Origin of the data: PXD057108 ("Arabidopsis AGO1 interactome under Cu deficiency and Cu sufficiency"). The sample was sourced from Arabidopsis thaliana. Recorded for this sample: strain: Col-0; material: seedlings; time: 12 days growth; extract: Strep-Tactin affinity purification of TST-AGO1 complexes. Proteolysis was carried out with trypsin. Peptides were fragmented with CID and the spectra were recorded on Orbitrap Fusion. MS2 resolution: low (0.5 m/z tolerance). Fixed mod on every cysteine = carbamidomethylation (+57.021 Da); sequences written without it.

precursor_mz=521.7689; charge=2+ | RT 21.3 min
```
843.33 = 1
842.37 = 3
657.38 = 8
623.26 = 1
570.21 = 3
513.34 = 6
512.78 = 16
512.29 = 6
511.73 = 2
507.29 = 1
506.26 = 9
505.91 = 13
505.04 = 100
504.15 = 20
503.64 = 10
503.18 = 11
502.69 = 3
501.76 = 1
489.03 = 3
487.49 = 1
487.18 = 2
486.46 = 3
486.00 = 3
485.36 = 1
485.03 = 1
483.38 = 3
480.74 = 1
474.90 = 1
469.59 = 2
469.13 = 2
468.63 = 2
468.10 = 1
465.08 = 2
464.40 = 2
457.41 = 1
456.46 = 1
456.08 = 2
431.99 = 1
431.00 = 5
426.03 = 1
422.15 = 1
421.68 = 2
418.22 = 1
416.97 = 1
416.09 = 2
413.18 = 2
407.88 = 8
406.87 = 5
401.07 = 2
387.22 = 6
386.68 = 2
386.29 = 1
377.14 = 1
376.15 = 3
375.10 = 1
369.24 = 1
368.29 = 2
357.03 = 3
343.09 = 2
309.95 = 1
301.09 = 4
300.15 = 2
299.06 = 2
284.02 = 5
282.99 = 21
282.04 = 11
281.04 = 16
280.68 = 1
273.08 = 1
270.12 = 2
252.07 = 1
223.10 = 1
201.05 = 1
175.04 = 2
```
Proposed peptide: LSGQSSGGPPR (confidence 90%)
Modified residues: none; Molecular formula: C42H71N15O16; Theoretical neutral mass: 1041.5203 Da; Precursor mass error: +2.8 ppm; Intensity explained: 7%; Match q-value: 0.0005; Neutral mass: 1041.523 Da; Residues whose order the peaks leave open: L1-S2, G3-S5, G7-R11
Ions assigned:
* 483.38 = y5
* 512.78 = prec-H2O(2+)
* 570.21 = y6
* 842.37 = y9
* 843.33 = y9+i